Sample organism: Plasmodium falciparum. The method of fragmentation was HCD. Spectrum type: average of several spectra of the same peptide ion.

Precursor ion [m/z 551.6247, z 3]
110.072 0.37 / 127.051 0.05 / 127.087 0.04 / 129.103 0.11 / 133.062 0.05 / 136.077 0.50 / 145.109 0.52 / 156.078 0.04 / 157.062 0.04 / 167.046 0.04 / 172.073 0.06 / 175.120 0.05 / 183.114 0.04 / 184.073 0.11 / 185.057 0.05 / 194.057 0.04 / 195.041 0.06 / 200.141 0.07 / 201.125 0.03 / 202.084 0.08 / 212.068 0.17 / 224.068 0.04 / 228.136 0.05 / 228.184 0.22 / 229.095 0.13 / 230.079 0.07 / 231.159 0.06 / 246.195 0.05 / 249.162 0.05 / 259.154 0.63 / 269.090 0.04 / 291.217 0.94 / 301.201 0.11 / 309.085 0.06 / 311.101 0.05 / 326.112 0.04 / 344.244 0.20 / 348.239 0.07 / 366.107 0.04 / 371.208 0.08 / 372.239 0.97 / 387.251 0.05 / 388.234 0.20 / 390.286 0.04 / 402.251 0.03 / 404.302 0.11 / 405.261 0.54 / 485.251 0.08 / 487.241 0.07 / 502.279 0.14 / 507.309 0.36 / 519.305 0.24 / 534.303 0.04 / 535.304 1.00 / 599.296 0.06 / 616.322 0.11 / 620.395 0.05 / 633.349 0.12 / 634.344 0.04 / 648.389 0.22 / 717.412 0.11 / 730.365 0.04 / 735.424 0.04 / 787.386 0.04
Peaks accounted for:
* 291.217 = y1+ +K[+144.1021]
* 405.261 = y2+ +N
* 519.305 = y3+ +N
* 633.349 = y4+ +N
* 259.154 = b1+ +[+144.1021]-N
* 372.239 = b2+ +I
* 535.304 = b3+ +Y
* 648.389 = b4+ +I
* 735.424 = b5+ +S
* 387.251 = y2-H2O+
* 388.234 = y2-NH3+
* 502.279 = y3-NH3+
* 616.322 = y4-NH3+
* 730.365 = y5-NH3+
* 787.386 = y6-NH3+
* 717.412 = b5-H2O+
* 231.159 = a1+
* 344.244 = a2+
* 507.309 = a3+
* 620.395 = a4+
* 172.073 = NG internal
* 183.114 = IS-H2O internal
* 184.073 = SN-H2O internal
* 201.125 = IS internal
* 202.084 = SN internal
* 229.095 = NN internal
* 136.077 = imm. Y
* 145.109 = intact tag
* 634.344 = y4+ 13C
ID: [+144.1021]-NIYISNGNNNNK[+144.1021]
Est. probability: 99%
PTMs: an iTRAQ 4-plex tag on the N-terminus and an iTRAQ 4-plex tag on K12
Chemical formula: C64[13C]6H113N21[15N]2O23
Monoisotopic mass: 1651.8522 Da
Cleavages seen: 9 of 11